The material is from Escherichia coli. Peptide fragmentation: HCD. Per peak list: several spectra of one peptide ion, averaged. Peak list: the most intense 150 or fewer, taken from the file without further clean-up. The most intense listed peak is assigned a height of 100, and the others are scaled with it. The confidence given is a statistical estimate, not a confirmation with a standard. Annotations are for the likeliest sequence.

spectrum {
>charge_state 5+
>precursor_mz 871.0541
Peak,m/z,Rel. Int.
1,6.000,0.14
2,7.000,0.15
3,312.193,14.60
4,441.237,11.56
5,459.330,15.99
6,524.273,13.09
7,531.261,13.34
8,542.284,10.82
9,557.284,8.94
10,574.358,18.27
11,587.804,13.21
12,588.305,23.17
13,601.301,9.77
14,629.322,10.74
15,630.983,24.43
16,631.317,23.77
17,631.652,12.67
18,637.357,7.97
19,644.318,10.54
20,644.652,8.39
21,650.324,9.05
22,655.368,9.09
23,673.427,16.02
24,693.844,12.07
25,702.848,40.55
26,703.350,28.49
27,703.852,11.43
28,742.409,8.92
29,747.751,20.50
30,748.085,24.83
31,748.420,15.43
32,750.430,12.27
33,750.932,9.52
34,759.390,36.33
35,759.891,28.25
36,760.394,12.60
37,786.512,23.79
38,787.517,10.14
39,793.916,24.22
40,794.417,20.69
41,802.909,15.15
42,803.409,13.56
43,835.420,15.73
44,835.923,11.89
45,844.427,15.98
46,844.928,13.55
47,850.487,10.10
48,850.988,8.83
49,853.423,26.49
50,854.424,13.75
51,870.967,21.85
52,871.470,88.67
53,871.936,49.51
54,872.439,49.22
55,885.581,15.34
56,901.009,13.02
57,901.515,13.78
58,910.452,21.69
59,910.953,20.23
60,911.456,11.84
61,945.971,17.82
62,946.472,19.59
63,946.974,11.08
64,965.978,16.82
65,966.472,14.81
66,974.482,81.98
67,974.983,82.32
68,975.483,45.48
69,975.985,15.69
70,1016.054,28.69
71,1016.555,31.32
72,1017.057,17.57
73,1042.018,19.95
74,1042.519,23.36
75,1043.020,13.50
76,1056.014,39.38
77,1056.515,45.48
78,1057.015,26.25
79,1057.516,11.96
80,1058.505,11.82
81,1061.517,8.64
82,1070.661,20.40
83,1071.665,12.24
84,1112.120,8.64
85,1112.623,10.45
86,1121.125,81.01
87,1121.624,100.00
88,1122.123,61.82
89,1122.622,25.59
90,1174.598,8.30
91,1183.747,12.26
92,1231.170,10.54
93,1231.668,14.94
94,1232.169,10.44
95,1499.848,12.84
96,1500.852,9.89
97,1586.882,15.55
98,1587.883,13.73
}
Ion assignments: y4 = 459.330; y5 +D = 574.358; y6 +V = 673.427; y7 +L = 786.512; y8 +V = 885.581; y10 +GQ = 1070.661; y11 +L = 1183.747; y15 = 1499.848; y15^2 = 750.430; y16 +S = 1586.882; y17^2 +L = 850.487; y18^2 +T = 901.009; y20^2 +TE = 1016.054; y22^2 +PI = 1121.125; y22^3 = 747.751; y24^2 +GY = 1231.170; b7 = 853.423; b9 +HA = 1061.517; b9^2 = 531.261; b10 +L = 1174.598; b10^2 = 587.804; b12^2 +TE = 702.848; b13^2 +L = 759.390; b14^2 +S = 802.909; b16^2 +TN = 910.452; b17^2 +A = 945.971; b17^3 = 630.983; b18^2 +G = 974.482; b19^2 +Y = 1056.014; y22-H2O^2 = 1112.120; b11-H2O^2 = 629.322; b12-H2O^2 = 693.844; b15-H2O^2 = 844.427; b18-NH3^2 = 965.978; internal PIT = 312.193; internal PITE = 441.237; internal PITET = 542.284; internal PITETL = 655.368; b17^3 13C = 631.317; b17^3 13C2 = 631.652; b12^2 13C = 703.350; b12^2 13C2 = 703.852; y22^3 13C = 748.085; y22^3 13C2 = 748.420; y15^2 13C = 750.932; b13^2 13C = 759.891; b13^2 13C2 = 760.394; y7 13C = 787.517; b14^2 13C = 803.409; b15-H2O^2 13C = 844.928; y17^2 13C = 850.988; b7 13C = 854.424; y18^2 13C = 901.515; b16^2 13C = 910.953; b16^2 13C2 = 911.456; b17^2 13C = 946.472; b17^2 13C2 = 946.974; b18-NH3^2 13C = 966.472; b18^2 13C = 974.983; b18^2 13C2 = 975.483; b18^2 13C3 = 975.985; y20^2 13C = 1016.555; y20^2 13C2 = 1017.057; b19^2 13C = 1056.515; b19^2 13C2 = 1057.015; b19^2 13C3 = 1057.516; y10 13C = 1071.665; y22-H2O^2 13C = 1112.623; y22^2 13C = 1121.624; y22^2 13C2 = 1122.123; y22^2 13C3 = 1122.622; y24^2 13C = 1231.668; y24^2 13C2 = 1232.169; y15 13C = 1500.852; y16 13C = 1587.883
Proposed sequence: RISEETHHALTELSTNAGYPITETLSGSGDLGQVLVDAIKK (very strong)
Modified residues: none; Elemental formula: C188H308N52O66; Share of listed intensity explained: 78%; Backbone bonds with an ion: 22 of 40; From protein: Universal stress protein A (uspA, P0AED0); Protein's organism: Escherichia coli; Order taken from the database: R1-H7, H8-A9, T11-E12, T15-N16, P20-I21, T22-E23, G27-D30, G32-Q33, A38-K41